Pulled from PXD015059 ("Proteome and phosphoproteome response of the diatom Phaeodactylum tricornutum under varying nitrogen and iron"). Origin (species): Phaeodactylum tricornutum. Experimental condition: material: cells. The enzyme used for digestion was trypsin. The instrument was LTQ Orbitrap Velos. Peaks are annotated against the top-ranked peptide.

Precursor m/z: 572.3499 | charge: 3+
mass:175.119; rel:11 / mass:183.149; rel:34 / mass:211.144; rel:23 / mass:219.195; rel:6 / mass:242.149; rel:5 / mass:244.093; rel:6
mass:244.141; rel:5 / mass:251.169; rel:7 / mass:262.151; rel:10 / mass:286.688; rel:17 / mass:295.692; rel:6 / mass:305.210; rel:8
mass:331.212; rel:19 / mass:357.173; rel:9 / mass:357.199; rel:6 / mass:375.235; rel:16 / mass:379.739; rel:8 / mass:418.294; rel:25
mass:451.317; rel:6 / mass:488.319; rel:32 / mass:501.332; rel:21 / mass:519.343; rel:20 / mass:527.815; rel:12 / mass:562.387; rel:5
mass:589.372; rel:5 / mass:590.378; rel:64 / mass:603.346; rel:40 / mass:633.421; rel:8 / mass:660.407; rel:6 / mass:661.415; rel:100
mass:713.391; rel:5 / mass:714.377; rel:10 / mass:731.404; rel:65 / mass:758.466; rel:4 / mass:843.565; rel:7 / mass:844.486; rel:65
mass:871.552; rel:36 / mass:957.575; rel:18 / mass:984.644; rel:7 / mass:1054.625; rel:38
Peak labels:
175.119: y1
262.151: y2
375.235: y3
488.319: y4
603.346: y5
731.404: y6
844.486: y7
957.575: y8
1054.625: y9
527.815: y9²⁺
418.294: b1
519.343: b2
590.378: b3
661.415: b4
758.466: b5
871.552: b6
984.644: b7
244.141: y2-H2O
713.391: y6-H2O
714.377: y6-NH3
357.199: y6-H2O²⁺
501.332: b2-H2O
562.387: a3
633.421: a4
843.565: a6
183.149: PI-CO internal
211.144: PI internal
242.149: IQ internal
244.093: QD internal
305.210: cleaved tag
What it could be:
#1 (+304.21)-LTAAPIIQDILSR	99%
PTMs: an iTRAQ 8-plex tag on the N-terminus; Explained intensity: 89%; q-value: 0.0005; Protein match: Tim44-like domain-containing protein (PHATRDRAFT_44351, B7FTT7); Location: 286-298; Residues the ladder does not order: none